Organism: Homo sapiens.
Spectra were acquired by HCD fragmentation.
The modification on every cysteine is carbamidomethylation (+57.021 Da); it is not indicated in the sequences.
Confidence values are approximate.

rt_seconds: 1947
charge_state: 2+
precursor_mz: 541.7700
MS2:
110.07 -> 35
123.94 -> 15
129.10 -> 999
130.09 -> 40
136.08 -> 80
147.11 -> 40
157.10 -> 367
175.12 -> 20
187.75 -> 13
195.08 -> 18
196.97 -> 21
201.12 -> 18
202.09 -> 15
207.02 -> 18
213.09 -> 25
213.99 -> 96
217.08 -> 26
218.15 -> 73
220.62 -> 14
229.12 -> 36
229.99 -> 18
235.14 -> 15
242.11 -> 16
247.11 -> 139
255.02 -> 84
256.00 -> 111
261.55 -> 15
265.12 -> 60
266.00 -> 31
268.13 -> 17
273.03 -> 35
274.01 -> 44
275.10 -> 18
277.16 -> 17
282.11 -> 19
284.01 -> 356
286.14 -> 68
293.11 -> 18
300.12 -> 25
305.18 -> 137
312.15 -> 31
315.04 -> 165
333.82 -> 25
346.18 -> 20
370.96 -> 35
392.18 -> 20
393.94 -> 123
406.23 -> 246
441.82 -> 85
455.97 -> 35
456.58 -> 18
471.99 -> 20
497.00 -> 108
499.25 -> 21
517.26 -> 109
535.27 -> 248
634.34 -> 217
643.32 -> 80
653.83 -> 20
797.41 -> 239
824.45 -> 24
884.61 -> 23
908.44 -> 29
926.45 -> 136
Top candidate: GVQ(deam)YVETSAK
ID confidence: high, 99%
Modifications: deamidation on Q3
Chemical formula: C47H75N11O18
Theoretical neutral mass: 1081.5292 Da
Error: -3.4 ppm
Source protein: Ras-related protein Ral-B (RALB, P11234)
Position in protein: 151-160
Taxon: Homo sapiens
Residues the ladder does not order: G1-V2
Fragment matches:
ion	m/z
a(2)	129.10
y(1)-NH3	130.09
imm Y	136.08
y(1)	147.11
b(2)	157.10
y(2)-NH3	201.12
y(2)	218.15
internal VQ(deam)	229.12
internal Q(deam)Y-CO	265.12
b(3)-H2O	268.13
b(3)	286.14
internal Q(deam)Y	293.11
y(3)	305.18
internal VQ(deam)Y	392.18
y(4)	406.23
y(5)-H2O	517.26
y(5)	535.27
y(6)	634.34
y(7)	797.41
y(8)-H2O	908.44
y(8)	926.45